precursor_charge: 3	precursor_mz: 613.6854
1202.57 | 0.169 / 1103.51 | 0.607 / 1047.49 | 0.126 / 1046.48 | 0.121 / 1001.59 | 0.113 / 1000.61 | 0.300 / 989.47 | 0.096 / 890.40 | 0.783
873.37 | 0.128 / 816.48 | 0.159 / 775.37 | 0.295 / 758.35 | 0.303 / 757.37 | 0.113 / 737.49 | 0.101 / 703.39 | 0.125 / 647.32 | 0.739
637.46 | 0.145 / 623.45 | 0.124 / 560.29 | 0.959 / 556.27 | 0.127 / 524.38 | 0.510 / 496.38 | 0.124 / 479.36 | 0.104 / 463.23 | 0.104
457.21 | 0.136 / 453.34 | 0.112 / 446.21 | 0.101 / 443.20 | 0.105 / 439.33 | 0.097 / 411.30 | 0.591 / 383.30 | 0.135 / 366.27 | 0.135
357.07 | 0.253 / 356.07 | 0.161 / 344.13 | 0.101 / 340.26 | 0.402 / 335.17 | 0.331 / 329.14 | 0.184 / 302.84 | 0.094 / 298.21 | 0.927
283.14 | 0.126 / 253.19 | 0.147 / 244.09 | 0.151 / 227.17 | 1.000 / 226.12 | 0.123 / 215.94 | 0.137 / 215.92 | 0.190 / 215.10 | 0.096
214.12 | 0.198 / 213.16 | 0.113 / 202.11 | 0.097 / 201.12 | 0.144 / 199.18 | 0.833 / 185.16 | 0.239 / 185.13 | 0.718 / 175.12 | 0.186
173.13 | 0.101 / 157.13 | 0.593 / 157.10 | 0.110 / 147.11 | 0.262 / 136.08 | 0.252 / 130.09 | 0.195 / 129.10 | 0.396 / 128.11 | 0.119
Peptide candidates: {"ALLLLLVGGVDQSPQGMK": "firm"}
Modified residues: none; Monoisotopic mass: 1838.0336 Da; Mass error: +0.4 ppm; Explained intensity: 78%; Bonds covered: 15 of 17; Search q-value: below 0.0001; Protein: DNA replication licensing factor MCM7 (Mcm7, Q61881); Position in protein: 353-370; Precursor neutral mass: 1838.034 Da
Interpreted peaks:
227.17,internal LL
560.29,y5
298.21,b3
199.18,internal LL-CO
890.40,y8
647.32,y6
185.13,b2
1103.51,y11
157.13,a2
411.30,b4
524.38,b5
340.26,internal LLL
129.10,y1-H2O
335.17,y3
758.35,y7-NH3
775.37,y7
147.11,y1
185.16,internal LV-CO
214.12,internal VGG
130.09,y1-NH3
329.14,internal GGVD
1202.57,y12
244.09,internal DQ
637.46,b6
383.30,a4
873.37,y8-NH3
283.14,internal PQG
226.12,internal PQ
1046.48,y10
213.16,internal LV
757.37,y7-H2O
453.34,internal LLLL
157.10,internal VG
463.23,y4
446.21,y4-NH3
439.33,internal LLLV
215.10,internal VD
989.47,y9

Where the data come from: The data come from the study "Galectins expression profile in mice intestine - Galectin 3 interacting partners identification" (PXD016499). The origin of the sample is Mus musculus. The sample: strain: C57BL/6; material: jejunum enterocytes. Proteolysis was carried out with trypsin. Fragmentation: HCD.